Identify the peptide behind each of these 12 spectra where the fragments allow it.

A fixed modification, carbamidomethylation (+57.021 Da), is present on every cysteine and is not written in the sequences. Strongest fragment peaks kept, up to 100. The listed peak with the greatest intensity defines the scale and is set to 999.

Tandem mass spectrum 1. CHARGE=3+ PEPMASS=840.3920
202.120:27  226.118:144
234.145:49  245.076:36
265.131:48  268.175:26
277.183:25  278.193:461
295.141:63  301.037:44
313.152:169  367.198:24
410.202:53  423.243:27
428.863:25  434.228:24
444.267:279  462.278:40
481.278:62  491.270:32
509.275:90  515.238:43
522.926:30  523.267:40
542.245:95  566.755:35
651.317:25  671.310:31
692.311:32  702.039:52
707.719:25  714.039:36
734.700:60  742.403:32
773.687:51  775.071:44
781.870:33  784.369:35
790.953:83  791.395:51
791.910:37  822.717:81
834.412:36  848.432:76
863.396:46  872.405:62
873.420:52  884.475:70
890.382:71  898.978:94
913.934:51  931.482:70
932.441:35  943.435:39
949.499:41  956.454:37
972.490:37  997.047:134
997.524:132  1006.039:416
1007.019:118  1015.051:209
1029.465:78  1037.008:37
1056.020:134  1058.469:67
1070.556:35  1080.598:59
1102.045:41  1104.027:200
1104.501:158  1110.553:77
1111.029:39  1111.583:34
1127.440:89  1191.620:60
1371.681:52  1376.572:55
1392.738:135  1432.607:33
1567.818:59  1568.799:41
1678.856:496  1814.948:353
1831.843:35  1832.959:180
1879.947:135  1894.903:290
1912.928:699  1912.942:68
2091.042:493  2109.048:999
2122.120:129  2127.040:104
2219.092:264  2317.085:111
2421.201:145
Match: SPQPVPSPR[Label:13C(6)]PQSQPPHSS[Phospho]PS[Phospho]PR[Label:13C(6)]
Confidence: 0.60
Close rivals: SPQPVPSPR[Label:13C(6)]PQSQPPHS[Phospho]SPS[Phospho]PR[Label:13C(6)] - 0.15
Same sequence; the site is what is uncertain.
Ions assigned, taking the likeliest candidate: 2109.05 [y(19)-H3PO4], 1912.93 [y(17)-H3PO4], 278.19 [y(2)], 444.27 [y(4)-H3PO4], 1104.03 [y(19)(2+)], 313.15 [b(3)], 1392.74 [b(13)], 1879.95 [b(18)-H3PO4], 2317.09 [y(20)-H2O], 542.25 [y(4)], 509.28 [b(5)], 1127.44 [y(9)], 1029.47 [y(9)-H3PO4], 295.14 [b(3)-H2O], 481.28 [a(5)], 410.20 [b(4)], 515.24 [y(9)-H3PO4(2+)]

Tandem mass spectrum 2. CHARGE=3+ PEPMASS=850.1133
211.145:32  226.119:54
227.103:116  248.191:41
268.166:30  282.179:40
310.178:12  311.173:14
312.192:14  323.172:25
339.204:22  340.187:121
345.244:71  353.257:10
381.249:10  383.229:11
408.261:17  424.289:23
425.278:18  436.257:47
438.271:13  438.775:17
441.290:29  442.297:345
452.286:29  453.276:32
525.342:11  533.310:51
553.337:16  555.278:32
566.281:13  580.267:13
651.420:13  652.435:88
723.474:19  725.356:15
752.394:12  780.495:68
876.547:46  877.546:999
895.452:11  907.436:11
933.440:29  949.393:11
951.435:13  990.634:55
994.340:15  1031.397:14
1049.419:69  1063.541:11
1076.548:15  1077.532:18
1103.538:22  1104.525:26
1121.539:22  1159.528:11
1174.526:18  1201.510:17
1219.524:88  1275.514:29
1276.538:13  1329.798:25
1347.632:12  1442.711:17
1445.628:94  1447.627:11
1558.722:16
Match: GIPLATGDTS[Phospho]PEPELLPGAPLPPPK[Label:2H(4)]
Confidence: 0.80
Close rivals: GIPLATGDT[Phospho]SPEPELLPGAPLPPPK[Label:2H(4)] - 0.15
Same sequence; the site is what is uncertain.
Ions assigned, taking the likeliest candidate: 877.55 [y(9)], 442.30 [y(4)], 340.19 [int PEL], 227.10 [int PE], 1445.63 [b(14)], 1219.52 [b(12)], 652.44 [y(6)], 345.24 [y(3)], 780.50 [y(8)], 990.63 [y(10)], 226.12 [int PGA], 533.31 [int PGAPLP], 436.26 [int PGAPL], 248.19 [y(2)], 282.18 [int PLA], 211.15 [int IP], 555.28 [int PLATGD], 268.17 [b(3)], 452.29 [b(5)], 323.17 [int PGAP], 1329.80 [y(13)], 424.29 [y(4)-H2O], 1121.54 [b(12)-H3PO4], 339.20 [int LPGA], 723.47 [y(7)], 1201.51 [b(12)-H2O], 553.34 [b(6)], 1558.72 [b(15)], 566.28 [int PEPEL], 1347.63 [b(14)-H3PO4], 525.34 [a(6)], 895.45 [b(10)-H3PO4], 383.23 [int PLAT], 381.25 [b(4)], 353.26 [a(4)]

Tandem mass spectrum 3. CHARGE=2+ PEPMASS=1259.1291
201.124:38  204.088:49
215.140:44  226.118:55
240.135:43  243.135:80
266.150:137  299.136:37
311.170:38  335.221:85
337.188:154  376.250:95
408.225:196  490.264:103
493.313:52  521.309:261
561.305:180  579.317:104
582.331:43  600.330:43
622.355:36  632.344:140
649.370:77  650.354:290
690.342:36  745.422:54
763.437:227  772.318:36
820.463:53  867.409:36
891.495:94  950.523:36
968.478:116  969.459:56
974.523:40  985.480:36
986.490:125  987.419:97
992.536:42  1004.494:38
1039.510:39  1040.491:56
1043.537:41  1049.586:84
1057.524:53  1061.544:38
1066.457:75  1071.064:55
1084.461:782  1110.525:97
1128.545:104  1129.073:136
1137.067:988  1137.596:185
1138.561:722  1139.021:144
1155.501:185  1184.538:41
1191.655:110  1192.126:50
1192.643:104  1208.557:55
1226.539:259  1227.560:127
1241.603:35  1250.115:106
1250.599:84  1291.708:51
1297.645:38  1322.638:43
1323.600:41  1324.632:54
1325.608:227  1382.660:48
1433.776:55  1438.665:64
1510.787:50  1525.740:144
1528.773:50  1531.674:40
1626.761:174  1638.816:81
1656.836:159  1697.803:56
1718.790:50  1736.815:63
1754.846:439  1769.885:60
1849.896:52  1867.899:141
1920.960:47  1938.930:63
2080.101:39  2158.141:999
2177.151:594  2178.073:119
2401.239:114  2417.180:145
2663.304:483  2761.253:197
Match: ELPPAAAIGATSLVAAPHSSSSS[Phospho]PSK[Label:2H(4)]
Confidence: 0.20
Close rivals: ELPPAAAIGATSLVAAPHSS[Phospho]SSSPSK[Label:2H(4)] - 0.20; ELPPAAAIGATSLVAAPHSSS[Phospho]SSPSK[Label:2H(4)] - 0.20; ELPPAAAIGATSLVAAPHS[Phospho]SSSSPSK[Label:2H(4)] - 0.15
Same sequence; the site is what is uncertain.
Ions assigned, taking the likeliest candidate: 1084.46 [y(10)], 2177.15 [y(24)-H3PO4], 1754.85 [y(18)], 650.35 [b(7)], 521.31 [int PPAAAI], 1226.54 [y(12)], 763.44 [b(8)], 1325.61 [y(13)], 408.23 [int PPAAA], 1155.50 [y(11)], 561.31 [b(6)-H2O], 1626.76 [y(16)], 1656.84 [y(18)-H3PO4], 337.19 [int PPAA], 1525.74 [y(15)], 1867.90 [y(19)], 632.34 [b(7)-H2O], 266.15 [int PPA], 1129.07 [y(24)-H2O(2+)], 986.49 [y(10)-H3PO4], 2178.07 [y(23)], 1250.12 [precursor-H2O(2+)], 1128.55 [y(12)-H3PO4], 1192.64 [b(13)], 579.32 [b(6)], 490.26 [b(5)-H2O], 987.42 [y(9)], 891.50 [b(10)], 335.22 [y(3)], 1250.60 [precursor-NH3(2+)], 243.14 [b(2)], 1066.46 [y(10)-H2O], 1438.67 [y(14)], 1736.82 [y(18)-H2O], 1938.93 [y(20)], 1697.80 [y(17)], 1433.78 [b(16)], 745.42 [b(8)-H2O], 820.46 [b(9)], 1057.52 [y(11)-H3PO4], 1849.90 [y(19)-H2O], 1291.71 [b(14)], 1528.77 [y(16)-H3PO4], 1920.96 [y(20)-H2O], 215.14 [a(2)], 240.14 [int PAA], 992.54 [b(11)], 974.52 [b(11)-H2O], 2080.10 [y(23)-H3PO4], 311.17 [int PAAA], 201.12 [int SL], 1061.54 [b(12)-H2O], 622.36 [a(7)]

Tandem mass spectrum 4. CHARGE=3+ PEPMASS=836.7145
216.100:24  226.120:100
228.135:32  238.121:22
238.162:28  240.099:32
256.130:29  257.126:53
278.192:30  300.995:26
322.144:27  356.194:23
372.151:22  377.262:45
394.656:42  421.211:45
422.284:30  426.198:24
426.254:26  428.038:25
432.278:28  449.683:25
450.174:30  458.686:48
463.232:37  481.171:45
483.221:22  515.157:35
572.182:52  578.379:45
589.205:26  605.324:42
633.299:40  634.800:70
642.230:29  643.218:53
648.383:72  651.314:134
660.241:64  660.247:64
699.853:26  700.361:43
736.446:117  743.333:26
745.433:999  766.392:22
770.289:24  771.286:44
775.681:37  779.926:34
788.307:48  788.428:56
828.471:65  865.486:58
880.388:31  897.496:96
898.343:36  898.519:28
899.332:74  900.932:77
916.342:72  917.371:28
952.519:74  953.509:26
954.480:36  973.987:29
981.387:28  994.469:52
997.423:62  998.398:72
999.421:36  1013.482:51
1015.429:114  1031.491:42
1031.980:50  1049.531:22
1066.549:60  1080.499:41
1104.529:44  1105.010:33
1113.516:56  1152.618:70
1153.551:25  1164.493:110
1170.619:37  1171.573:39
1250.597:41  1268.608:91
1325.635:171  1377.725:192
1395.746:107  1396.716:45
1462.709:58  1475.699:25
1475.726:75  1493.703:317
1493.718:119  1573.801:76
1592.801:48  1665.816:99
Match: QENCGAQQVPAGPGTST[Phospho]PPSSPVR[Label:13C(6)]
Confidence: 0.95
Close rivals: QENCGAQQVPAGPGTS[Phospho]TPPSSPVR[Label:13C(6)] - 0.05
Same sequence; the site is what is uncertain.
Ions assigned, taking the likeliest candidate: 745.43 [y(7)], 1493.70 [y(15)], 1325.64 [y(13)], 1015.43 [b(9)], 1395.75 [y(15)-H3PO4], 226.12 [int PAG], 1268.61 [y(12)], 899.33 [b(8)-NH3], 648.38 [y(6)], 916.34 [b(8)], 998.40 [b(9)-NH3], 634.80 [y(12)(2+)], 828.47 [y(8)-H3PO4], 660.24 [b(6)], 997.42 [b(9)-H2O], 643.22 [b(6)-NH3], 257.13 [int QQ], 572.18 [b(5)-NH3], 1013.48 [y(9)], 1592.80 [y(16)], 788.31 [b(7)], 377.26 [y(3)], 771.29 [b(7)-NH3], 1250.60 [y(12)-H2O], 1170.62 [y(12)-H3PO4], 898.34 [b(8)-H2O], 515.16 [b(4)-NH3], 228.14 [int QV], 240.10 [b(2)-H2O], 256.13 [int PGT], 642.23 [b(6)-H2O], 589.21 [b(5)], 1153.55 [y(11)-H2O], 1475.70 [y(15)-H2O], 770.29 [b(7)-H2O], 356.19 [int QQV], 238.12 [int PGT-H2O], 372.15 [b(3)]

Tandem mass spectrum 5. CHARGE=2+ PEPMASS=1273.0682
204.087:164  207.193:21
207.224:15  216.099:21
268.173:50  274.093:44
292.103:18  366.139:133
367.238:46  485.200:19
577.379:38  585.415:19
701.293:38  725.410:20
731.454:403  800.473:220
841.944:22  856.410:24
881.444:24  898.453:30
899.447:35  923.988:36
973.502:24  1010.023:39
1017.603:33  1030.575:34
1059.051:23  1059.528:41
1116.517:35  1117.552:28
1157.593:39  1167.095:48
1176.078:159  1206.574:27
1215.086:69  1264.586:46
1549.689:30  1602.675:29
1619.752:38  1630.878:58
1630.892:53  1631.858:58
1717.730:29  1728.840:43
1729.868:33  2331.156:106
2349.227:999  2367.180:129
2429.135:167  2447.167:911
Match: SQDATFS[Phospho]PGSEQAEK[Label:2H(4)]S[Phospho]PGPIVSR[Label:13C(6)]
Confidence: 0.85
Ions assigned: 731.45 [y(7)], 800.47 [y(8)-H3PO4], 1630.88 [y(16)-H3PO4], 268.17 [y(2)], 367.24 [y(3)], 577.38 [y(5)], 899.45 [y(17)-H3PO4(2+)], 1030.58 [y(9)], 898.45 [y(8)], 216.10 [b(2)], 485.20 [b(5)-H2O]

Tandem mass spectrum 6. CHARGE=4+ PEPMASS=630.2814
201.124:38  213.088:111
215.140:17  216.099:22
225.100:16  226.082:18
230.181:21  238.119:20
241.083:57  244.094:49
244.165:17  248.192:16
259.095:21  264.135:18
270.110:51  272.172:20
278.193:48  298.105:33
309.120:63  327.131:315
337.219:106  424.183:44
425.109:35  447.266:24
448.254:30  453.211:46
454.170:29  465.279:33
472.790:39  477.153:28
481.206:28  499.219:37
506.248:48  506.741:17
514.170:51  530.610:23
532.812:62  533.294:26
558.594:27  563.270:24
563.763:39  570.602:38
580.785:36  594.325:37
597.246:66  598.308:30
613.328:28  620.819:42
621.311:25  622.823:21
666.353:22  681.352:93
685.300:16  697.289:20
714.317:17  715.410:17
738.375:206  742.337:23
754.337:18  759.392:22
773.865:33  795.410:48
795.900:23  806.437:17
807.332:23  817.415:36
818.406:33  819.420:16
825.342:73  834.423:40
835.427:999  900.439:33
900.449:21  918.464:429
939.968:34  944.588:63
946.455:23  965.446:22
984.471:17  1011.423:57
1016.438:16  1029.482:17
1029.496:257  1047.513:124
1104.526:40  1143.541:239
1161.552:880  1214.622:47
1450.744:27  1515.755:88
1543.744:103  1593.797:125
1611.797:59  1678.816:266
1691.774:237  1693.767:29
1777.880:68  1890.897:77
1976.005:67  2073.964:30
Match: no peptide assigned

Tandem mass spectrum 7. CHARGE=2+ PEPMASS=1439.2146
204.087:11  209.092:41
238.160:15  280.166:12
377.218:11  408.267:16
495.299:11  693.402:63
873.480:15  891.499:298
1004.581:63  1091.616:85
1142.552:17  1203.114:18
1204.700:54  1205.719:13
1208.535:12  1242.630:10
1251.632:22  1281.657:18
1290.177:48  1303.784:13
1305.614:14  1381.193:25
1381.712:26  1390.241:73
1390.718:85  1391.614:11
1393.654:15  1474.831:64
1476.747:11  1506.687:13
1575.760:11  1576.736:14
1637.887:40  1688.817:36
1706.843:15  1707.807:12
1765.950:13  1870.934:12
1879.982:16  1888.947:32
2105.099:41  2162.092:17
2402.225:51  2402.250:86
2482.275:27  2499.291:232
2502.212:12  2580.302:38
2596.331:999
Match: VTPPPGS[Phospho]GPQNQYGNVLSLPTPTSGLGR[Label:13C(6)]
Confidence: 0.65
Close rivals: VT[Phospho]PPPGSGPQNQYGNVLSLPTPTSGLGR[Label:13C(6)] - 0.35
Same sequence; the site is what is uncertain.
Ions assigned, taking the likeliest candidate: 891.50 [y(9)], 1091.62 [y(11)], 1390.24 [precursor-H3PO4(2+)], 1474.83 [y(15)], 693.40 [y(7)], 1004.58 [y(10)], 1204.70 [y(12)], 1290.18 [y(26)-H3PO4(2+)], 2105.10 [y(20)], 1637.89 [y(16)], 1888.95 [b(19)-H3PO4], 2482.28 [y(25)-H3PO4], 1142.55 [b(12)-H3PO4], 1879.98 [y(18)], 408.27 [y(4)], 873.48 [y(9)-H2O], 238.16 [y(2)], 1305.61 [b(13)-H3PO4], 1765.95 [y(17)], 1303.78 [y(13)], 280.17 [b(3)-H2O], 377.22 [b(4)-H2O], 1575.76 [b(16)-H3PO4], 495.30 [y(5)]

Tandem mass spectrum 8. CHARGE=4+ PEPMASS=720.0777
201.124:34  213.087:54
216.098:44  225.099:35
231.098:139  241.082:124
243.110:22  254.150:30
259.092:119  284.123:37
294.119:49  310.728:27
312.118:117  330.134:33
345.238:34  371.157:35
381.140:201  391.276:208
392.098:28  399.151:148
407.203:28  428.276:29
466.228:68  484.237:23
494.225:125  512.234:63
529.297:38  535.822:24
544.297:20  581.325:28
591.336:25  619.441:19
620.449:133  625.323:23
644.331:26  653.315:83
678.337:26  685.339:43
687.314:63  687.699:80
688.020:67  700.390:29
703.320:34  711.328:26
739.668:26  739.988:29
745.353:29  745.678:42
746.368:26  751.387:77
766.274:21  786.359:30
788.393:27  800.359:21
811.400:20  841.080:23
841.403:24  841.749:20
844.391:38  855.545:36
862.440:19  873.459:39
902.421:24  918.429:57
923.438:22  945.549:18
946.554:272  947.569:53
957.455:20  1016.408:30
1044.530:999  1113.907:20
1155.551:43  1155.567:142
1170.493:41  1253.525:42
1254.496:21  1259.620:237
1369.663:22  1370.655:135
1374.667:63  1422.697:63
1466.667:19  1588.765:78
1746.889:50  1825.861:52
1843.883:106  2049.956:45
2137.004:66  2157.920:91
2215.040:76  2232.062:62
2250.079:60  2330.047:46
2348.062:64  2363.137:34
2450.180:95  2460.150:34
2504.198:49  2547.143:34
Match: EEASLLSHS[Phospho]PGTSNQSQPCS[Phospho]PK[Label:2H(4)]PIR[Label:13C(6)]
Confidence: 0.75
Close rivals: EEASLLS[Phospho]HSPGTSNQSQPCS[Phospho]PK[Label:2H(4)]PIR[Label:13C(6)] - 0.20
Same sequence; the site is what is uncertain.
Ions assigned, taking the likeliest candidate: 1044.53 [y(8)], 946.55 [y(8)-H3PO4], 1259.62 [y(10)], 391.28 [y(3)], 399.15 [b(4)-H2O], 1155.57 [y(9)-NH3], 231.10 [a(2)], 1370.66 [y(11)-NH3], 620.45 [y(5)], 241.08 [b(2)-H2O], 259.09 [b(2)], 312.12 [b(3)-H2O], 1843.88 [y(16)], 2450.18 [y(22)-H3PO4], 1588.77 [y(13)], 2137.00 [y(19)-H3PO4], 2348.06 [y(20)], 512.23 [b(5)-H2O], 2250.08 [y(20)-H3PO4], 1825.86 [y(16)-H2O], 2330.05 [y(20)-H2O], 2049.96 [y(18)-H3PO4], 216.10 [int QS], 685.34 [y(11)-H2O(2+)], 1170.49 [b(11)-H2O], 873.46 [y(16)-H3PO4(2+)], 225.10 [int SH], 345.24 [y(6)-H3PO4(2+)], 201.12 [int SL], 1016.41 [b(9)-H2O], 392.10 [int SHS[Phospho]], 581.33 [y(10)-H3PO4(2+)], 310.73 [y(5)(2+)], 625.32 [b(6)-H2O], 1369.66 [y(11)-H2O], 243.11 [int NQ]

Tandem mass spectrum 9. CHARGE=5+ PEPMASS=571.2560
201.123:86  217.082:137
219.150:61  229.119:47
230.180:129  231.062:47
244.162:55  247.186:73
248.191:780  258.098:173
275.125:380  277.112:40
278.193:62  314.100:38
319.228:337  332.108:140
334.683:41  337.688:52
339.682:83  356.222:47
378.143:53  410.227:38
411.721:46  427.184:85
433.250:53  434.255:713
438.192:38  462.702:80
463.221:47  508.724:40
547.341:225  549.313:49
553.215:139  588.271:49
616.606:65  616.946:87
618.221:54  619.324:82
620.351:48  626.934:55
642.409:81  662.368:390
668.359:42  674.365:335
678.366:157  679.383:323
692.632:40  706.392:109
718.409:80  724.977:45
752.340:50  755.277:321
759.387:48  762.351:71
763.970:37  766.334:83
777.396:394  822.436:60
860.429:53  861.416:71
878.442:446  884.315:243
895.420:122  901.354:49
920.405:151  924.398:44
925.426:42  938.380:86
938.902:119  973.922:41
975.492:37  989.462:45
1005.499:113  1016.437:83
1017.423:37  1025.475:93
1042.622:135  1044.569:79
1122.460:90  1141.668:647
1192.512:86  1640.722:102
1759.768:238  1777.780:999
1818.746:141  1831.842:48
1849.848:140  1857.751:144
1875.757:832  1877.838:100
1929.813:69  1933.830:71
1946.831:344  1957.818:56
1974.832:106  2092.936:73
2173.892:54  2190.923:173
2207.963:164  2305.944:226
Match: HHYDSDEK[Label:2H(4)]S[Phospho]ETR[Label:13C(6)]ENGVTDDLDAPK[Label:2H(4)]
Confidence: 0.70
Close rivals: HHYDSDEK[Label:2H(4)]SET[Phospho]R[Label:13C(6)]ENGVTDDLDAPK[Label:2H(4)] - 0.25
Same sequence; the site is what is uncertain.
Ions assigned, taking the likeliest candidate: 1777.78 [b(15)-H3PO4], 1875.76 [b(15)], 248.19 [y(2)], 434.26 [y(4)], 878.44 [y(8)], 777.40 [y(7)], 662.37 [y(6)], 275.13 [b(2)], 1946.83 [a(16)], 319.23 [y(3)], 755.28 [b(6)], 884.32 [b(7)], 2305.94 [b(19)], 547.34 [y(5)], 2190.92 [b(18)], 2207.96 [b(19)-H3PO4], 1857.75 [b(15)-H2O], 1818.75 [b(14)], 332.11 [int SDE], 553.22 [b(4)], 217.08 [int TD], 230.18 [y(2)-H2O], 1974.83 [b(16)], 201.12 [int VT], 938.38 [b(15)(2+)], 1016.44 [b(8)], 2092.94 [b(18)-H3PO4], 861.42 [y(8)-NH3], 1957.82 [b(16)-NH3], 2173.89 [b(18)-NH3], 378.14 [b(6)(2+)], 860.43 [y(8)-H2O], 901.35 [b(14)-NH3(2+)], 759.39 [y(7)-H2O], 229.12 [int DL], 231.06 [int DD], 989.46 [b(17)-H3PO4(2+)], 692.63 [b(17)(3+)], 508.72 [b(8)(2+)], 277.11 [b(4)(2+)], 314.10 [int SDE-H2O], 438.19 [b(3)]

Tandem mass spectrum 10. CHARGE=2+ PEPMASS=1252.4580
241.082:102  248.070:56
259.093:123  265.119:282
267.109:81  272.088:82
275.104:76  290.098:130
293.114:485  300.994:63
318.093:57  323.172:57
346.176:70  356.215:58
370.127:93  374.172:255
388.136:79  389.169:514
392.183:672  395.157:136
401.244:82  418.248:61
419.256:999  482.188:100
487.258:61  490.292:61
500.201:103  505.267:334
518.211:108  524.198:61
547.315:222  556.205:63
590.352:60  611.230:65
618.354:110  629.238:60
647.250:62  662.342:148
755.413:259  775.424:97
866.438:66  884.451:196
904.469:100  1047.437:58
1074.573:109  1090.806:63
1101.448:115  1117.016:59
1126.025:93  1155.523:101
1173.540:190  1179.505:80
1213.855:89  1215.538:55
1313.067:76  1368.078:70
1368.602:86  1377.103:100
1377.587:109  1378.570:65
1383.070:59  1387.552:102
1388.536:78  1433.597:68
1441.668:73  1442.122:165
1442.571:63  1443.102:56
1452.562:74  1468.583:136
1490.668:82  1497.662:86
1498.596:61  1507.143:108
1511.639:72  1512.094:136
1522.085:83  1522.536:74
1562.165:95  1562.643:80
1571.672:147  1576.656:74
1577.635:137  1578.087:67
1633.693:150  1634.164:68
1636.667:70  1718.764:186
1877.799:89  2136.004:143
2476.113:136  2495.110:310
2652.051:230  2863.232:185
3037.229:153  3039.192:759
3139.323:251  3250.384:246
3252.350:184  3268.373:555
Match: CSSS[Phospho]S[Phospho]GGGSSGDEDGLELDGAPGGGK[Label:2H(4)]
Confidence: 0.15
Close rivals: CSS[Phospho]SS[Phospho]GGGSSGDEDGLELDGAPGGGK[Label:2H(4)] - 0.10; CSS[Phospho]S[Phospho]SGGGSSGDEDGLELDGAPGGGK[Label:2H(4)] - 0.10; CSS[Phospho]SSGGGS[Phospho]SGDEDGLELDGAPGGGK[Label:2H(4)] - 0.10
Same sequence; the site is what is uncertain.
Ions assigned, taking the likeliest candidate: 419.26 [y(5)], 547.32 [y(7)], 662.34 [y(8)], 1074.57 [y(12)], 904.47 [y(10)], 775.42 [y(9)], 490.29 [y(6)], 248.07 [b(2)]

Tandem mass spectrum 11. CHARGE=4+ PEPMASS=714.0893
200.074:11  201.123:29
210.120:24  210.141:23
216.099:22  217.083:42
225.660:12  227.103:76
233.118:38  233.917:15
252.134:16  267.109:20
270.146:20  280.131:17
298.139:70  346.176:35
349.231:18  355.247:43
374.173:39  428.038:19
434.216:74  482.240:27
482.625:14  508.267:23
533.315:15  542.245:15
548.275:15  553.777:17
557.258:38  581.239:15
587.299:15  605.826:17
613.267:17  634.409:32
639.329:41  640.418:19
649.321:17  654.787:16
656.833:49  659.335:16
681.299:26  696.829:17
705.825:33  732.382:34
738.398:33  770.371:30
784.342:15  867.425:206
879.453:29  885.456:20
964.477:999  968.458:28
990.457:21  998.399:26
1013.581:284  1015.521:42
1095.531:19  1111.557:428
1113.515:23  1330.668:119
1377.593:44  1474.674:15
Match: LSYPPHSVS[Phospho]PTDINTSLPPMSSFHR[Label:13C(6)]
Confidence: 0.60
Close rivals: LSYPPHS[Phospho]VSPTDINTSLPPMSSFHR[Label:13C(6)] - 0.10; LSYPPHSVSPTDINTS[Phospho]LPPMSSFHR[Label:13C(6)] - 0.10; LSYPPHSVSPT[Phospho]DINTSLPPMSSFHR[Label:13C(6)] - 0.05
Same sequence; the site is what is uncertain.
Ions assigned, taking the likeliest candidate: 964.48 [y(8)], 867.43 [y(7)], 434.22 [y(7)(2+)], 217.08 [int TD], 639.33 [y(5)], 346.18 [b(3)-H2O], 770.37 [y(6)], 201.12 [b(2)], 681.30 [b(12)(2+)], 216.10 [int NT], 1474.67 [b(13)]

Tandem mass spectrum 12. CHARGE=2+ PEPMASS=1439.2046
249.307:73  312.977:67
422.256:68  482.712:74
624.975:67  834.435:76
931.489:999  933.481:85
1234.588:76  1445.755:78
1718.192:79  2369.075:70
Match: EAEALLQSMGLTPES[Phospho]PIVPPPMSPSSK[Label:2H(4)]
Confidence: 0.40
Close rivals: EAEALLQSMGLT[Phospho]PESPIVPPPMSPSSK[Label:2H(4)] - 0.20
Same sequence; the site is what is uncertain.
Ions assigned, taking the likeliest candidate: 931.49 [y(9)], 834.44 [y(8)], 2369.08 [b(22)], 422.26 [y(4)]

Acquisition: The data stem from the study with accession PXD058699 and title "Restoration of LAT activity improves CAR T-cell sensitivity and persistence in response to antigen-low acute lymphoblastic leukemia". The sample is from Homo sapiens. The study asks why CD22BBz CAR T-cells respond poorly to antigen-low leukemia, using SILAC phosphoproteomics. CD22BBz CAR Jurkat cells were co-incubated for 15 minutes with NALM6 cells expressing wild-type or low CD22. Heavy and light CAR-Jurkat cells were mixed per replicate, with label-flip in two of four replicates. Cleaved with trypsin. Spectra were acquired on Q Exactive HF-X. Charge deconvolution was applied to those fragments whose charge was readable.